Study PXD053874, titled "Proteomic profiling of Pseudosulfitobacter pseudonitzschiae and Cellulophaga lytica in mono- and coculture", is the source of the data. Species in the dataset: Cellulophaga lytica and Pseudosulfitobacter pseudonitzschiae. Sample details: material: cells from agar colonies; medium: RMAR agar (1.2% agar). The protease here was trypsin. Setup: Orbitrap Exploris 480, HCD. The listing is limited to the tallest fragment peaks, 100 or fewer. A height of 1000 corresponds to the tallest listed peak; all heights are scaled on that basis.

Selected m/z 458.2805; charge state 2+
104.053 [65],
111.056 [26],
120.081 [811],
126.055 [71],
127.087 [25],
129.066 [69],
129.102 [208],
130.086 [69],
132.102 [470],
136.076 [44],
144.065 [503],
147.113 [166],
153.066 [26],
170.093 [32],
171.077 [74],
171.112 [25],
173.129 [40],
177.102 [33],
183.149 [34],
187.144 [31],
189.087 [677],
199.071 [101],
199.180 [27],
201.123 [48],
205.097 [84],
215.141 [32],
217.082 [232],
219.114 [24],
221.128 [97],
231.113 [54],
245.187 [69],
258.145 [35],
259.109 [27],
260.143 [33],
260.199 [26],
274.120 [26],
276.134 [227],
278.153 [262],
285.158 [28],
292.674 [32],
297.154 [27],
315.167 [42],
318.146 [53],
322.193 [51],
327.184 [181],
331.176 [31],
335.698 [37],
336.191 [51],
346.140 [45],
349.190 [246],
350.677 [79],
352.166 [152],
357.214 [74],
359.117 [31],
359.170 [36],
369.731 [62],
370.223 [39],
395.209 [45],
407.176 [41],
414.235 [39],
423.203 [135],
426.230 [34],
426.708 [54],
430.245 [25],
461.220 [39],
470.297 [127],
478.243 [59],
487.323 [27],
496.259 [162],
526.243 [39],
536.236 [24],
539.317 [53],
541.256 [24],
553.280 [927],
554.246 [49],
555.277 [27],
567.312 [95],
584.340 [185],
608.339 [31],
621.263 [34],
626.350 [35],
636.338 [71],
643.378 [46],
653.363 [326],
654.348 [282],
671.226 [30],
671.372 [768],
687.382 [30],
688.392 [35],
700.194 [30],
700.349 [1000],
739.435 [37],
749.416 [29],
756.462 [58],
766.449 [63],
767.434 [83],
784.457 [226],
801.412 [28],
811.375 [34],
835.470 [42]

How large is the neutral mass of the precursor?
914.546 Da. Working: subtract the proton mass 1.00728 from the m/z, then multiply by 2.

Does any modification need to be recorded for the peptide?
No.

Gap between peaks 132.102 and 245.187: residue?
Gap of 113.085 observed, consistent with residue mass 113.084 for leucine or isoleucine (L/I).

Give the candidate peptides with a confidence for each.
KEVLNSLL (secure)

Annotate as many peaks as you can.
671.372 [b6]; 132.102 [y1]; 653.363 [b6-H2O]; 654.348 [b6-NH3]; 784.457 [b7]; 584.340 [b5]; 327.184 [b6-H2O(2+)]; 470.297 [b4]; 567.312 [b5-NH3]; 767.434 [b7-NH3]; 357.214 [b3]; 245.187 [y2]; 766.449 [b7-H2O]; 756.462 [a7]; 336.191 [b6(2+)]; 643.378 [a6]; 315.167 [internal LNS]; 414.235 [internal VLNS]; 258.145 [b2]; 292.674 [b5(2+)]; 297.154 [internal LNS-H2O]